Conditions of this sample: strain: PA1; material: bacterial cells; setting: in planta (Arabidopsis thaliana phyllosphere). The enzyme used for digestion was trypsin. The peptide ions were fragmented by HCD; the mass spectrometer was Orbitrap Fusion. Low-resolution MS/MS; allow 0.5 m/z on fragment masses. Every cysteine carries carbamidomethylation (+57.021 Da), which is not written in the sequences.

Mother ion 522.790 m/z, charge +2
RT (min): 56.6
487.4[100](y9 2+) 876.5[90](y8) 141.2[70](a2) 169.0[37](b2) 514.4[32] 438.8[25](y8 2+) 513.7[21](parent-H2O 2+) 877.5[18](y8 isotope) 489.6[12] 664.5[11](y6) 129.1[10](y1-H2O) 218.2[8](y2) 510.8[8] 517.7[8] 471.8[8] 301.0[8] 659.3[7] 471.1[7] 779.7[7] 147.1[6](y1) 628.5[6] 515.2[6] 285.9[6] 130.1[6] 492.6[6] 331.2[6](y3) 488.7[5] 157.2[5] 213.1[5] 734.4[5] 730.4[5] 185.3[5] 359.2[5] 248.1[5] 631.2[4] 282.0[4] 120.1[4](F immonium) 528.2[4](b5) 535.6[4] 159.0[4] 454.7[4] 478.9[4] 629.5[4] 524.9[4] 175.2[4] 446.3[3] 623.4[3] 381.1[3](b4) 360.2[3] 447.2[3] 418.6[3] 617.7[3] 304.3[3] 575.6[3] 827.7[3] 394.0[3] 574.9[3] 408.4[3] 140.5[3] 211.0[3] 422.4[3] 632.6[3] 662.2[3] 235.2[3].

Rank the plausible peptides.
#1 APPDFSVLAK	high

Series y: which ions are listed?
y1, y2, y3, y6, y8 and y9.

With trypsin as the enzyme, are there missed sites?
The peptide contains none.